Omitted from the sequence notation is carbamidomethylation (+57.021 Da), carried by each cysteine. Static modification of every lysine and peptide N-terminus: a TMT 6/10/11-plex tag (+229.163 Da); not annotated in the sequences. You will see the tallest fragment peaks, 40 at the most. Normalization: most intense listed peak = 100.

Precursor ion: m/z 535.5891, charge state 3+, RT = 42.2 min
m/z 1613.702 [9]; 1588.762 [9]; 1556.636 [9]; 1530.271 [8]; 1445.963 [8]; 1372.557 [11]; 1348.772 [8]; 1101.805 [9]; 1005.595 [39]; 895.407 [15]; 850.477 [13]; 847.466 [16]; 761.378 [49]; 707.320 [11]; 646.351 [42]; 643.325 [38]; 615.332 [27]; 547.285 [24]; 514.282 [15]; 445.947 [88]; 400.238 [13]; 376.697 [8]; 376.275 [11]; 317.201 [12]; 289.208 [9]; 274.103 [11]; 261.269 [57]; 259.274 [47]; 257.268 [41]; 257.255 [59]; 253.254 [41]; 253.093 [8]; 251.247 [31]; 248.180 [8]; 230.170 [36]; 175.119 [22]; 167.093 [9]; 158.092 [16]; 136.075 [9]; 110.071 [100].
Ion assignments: y1 +R (175.119); y5 (547.285); y6 +V (646.351); y7 +D (761.378); b1 +S (317.201); b4 +M(ox)NE (707.320); y1-NH3 (158.092); b2-CH4SO (400.238); b3-CH4SO (514.282); b4-CH4SO (643.325); b6-CH4SO (895.407); a1 (289.208); SEG internal (274.103); H immonium (110.071); cleaved tag (230.170)
Best candidate: SM(ox)NEHDVSEGVR
Match confidence: 99%
Modifications: oxidation on M2 | Precursor error: -0.5 ppm | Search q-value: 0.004 | Protein: Transmembrane protein 143 (MGAL_10B009482, A0A8B6FQ82) | Measured neutral mass: 1603.745 Da | Order not shown by the fragments: M2-E4, S8-V11

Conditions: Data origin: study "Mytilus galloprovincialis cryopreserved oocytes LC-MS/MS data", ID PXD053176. The material is from Mytilus galloprovincialis. The study tests how two cryoprotectants, dimethyl sulfoxide and ethylene glycol, affect Mediterranean mussel oocytes, either alone with flash freezing or followed by monitored slow freezing, against seawater controls. Oocytes from four females were split into five treatments. The 20 samples were TMT-labelled and pooled, so each run holds a mix of conditions. Sample conditions: material: oocytes; multiplexed conditions: seawater control, DMSO 1.5 M, ethylene glycol 1.5 M, each cryoprotectant with flash freezing or monitored slow freezing; fraction: 4. Proteolysis was carried out with trypsin. Mass spectrometer used: LTQ Orbitrap Elite.